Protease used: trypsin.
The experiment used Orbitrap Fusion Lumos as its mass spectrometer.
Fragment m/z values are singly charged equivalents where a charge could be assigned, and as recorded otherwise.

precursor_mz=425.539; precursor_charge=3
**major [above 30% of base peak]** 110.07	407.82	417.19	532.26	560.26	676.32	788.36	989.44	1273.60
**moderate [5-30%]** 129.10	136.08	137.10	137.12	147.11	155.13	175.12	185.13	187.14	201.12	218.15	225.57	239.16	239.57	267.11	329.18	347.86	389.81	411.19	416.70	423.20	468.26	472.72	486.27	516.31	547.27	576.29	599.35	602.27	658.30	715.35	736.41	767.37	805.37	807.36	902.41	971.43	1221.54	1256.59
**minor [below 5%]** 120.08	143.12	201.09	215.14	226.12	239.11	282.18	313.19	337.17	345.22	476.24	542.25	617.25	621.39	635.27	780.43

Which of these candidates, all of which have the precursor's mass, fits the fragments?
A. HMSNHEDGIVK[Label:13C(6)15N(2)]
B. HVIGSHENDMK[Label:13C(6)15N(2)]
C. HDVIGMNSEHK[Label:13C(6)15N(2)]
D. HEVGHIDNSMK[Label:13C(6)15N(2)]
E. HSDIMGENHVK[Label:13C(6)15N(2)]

D; HEVGHIDNSMK[Label:13C(6)15N(2)]. The b and y ions that match come to 1 for A, 2 for B, 1 for C, 10 for D and 1 for E.

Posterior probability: 99%
Peak identities: H immonium at 110.07, y_1-18 at 137.12, y_1 at 155.13, a_2 at 239.11, b_2 at 267.11, b_6^2 at 337.17, b_4 at 423.20, a_5 at 532.26, b_5-18 at 542.25, b_5 at 560.26, y_5 at 602.27, y_6 at 715.35, b_7 at 788.36, b_8 at 902.41, b_9-18 at 971.43, b_9 at 989.44